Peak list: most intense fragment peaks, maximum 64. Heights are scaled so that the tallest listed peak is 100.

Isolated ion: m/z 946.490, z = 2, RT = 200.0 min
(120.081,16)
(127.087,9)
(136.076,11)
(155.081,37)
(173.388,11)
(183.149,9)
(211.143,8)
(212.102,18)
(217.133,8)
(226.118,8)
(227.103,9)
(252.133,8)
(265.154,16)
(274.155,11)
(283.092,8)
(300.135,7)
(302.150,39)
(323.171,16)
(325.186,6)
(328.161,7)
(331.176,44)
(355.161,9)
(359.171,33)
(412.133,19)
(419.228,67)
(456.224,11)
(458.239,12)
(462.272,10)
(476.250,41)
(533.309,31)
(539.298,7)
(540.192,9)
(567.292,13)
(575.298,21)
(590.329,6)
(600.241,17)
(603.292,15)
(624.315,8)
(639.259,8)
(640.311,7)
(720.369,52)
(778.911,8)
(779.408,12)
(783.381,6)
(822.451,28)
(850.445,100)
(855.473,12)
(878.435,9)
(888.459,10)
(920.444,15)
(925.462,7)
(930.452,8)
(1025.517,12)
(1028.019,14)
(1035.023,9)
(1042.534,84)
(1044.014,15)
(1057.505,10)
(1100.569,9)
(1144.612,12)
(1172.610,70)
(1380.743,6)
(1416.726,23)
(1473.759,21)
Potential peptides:
- GPYPPGPLAPPQPFGPGFV (high, 90%)
Formula: C94H130N20O22; Matched intensity: 70%; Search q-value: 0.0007; Neutral mass: 1890.965 Da; Specificity: one end was not made by the enzyme; Residues the ladder does not order: G1-P2, Y3-L8, P10-Q12, P13-F14, P16-G17, F18-V19
Assigned peaks:
mz,ion
120.081,F immonium
127.087,a2
136.076,Y immonium
155.081,b2
183.149,internal PL-CO
211.143,internal PL
212.102,internal GPG
226.118,internal PQ
252.133,internal PPG
265.154,y2
300.135,b3-H2O
302.150,internal PFG
323.171,internal PPQ
359.171,internal FGPG
419.228,y4
456.224,internal PFGPG
462.272,internal PPGPL
476.250,y5
533.309,internal PPGPLA
567.292,internal PPQPF
603.292,internal PFGPGF
624.315,internal PPQPFG
720.369,y7
779.408,b8
822.451,a9
850.445,b9
1025.517,y10-NH3
1042.534,y10
1144.612,a12
1172.610,b12
1416.726,b14
1473.759,b15

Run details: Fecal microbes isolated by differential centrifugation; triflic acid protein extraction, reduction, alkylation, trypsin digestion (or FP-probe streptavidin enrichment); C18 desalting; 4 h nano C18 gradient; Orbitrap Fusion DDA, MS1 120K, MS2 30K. Conditions of this sample: organism: human gut microbiota; material: fecal microbes (stool). Digestion was done with trypsin. How were the spectra acquired? On Orbitrap Fusion, using HCD.